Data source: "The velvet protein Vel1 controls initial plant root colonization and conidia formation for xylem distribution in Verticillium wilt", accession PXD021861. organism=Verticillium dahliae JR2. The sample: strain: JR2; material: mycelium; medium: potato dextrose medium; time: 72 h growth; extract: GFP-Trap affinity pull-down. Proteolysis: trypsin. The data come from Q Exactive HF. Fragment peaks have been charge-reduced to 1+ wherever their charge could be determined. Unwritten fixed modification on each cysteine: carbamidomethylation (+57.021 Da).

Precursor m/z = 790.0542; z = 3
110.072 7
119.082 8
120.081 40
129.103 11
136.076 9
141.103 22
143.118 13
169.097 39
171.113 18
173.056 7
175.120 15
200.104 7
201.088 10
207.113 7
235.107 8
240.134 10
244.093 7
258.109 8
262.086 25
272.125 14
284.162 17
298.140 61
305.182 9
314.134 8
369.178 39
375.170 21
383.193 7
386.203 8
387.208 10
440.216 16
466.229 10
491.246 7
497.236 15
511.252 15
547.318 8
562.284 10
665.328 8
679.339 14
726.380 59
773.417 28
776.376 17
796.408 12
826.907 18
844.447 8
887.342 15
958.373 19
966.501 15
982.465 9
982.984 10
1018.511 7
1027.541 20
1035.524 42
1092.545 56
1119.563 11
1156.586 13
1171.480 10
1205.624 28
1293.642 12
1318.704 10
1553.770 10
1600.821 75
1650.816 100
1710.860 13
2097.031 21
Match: VAFSPSEPPYHESTLPPELDR
Conf.: very likely
Modifications: none
Formula: C107H158N26O35
Monoisotopic mass: 2367.1383 Da
Mass error: +1.0 ppm
Bonds covered: 9 of 20
Species: Verticillium dahliae
Order not fixed by the main ion series: V1-A2, F3-S4, P5-E7, P9-Y10, S13-L15, P16-D20
Fragment ions: 110.072 -> H immonium | 120.081 -> F immonium | 136.076 -> Y immonium | 143.118 -> a2 | 171.113 -> b2 | 175.120 -> y1 | 272.125 -> internal SPS | 314.134 -> internal PSE | 386.203 -> y3-NH3 | 387.208 -> b4-H2O | 726.380 -> y6 | 982.465 -> y17++ | 1027.541 -> y9 | 1156.586 -> y10 | 1293.642 -> y11 | 1553.770 -> y13 | 1650.816 -> y14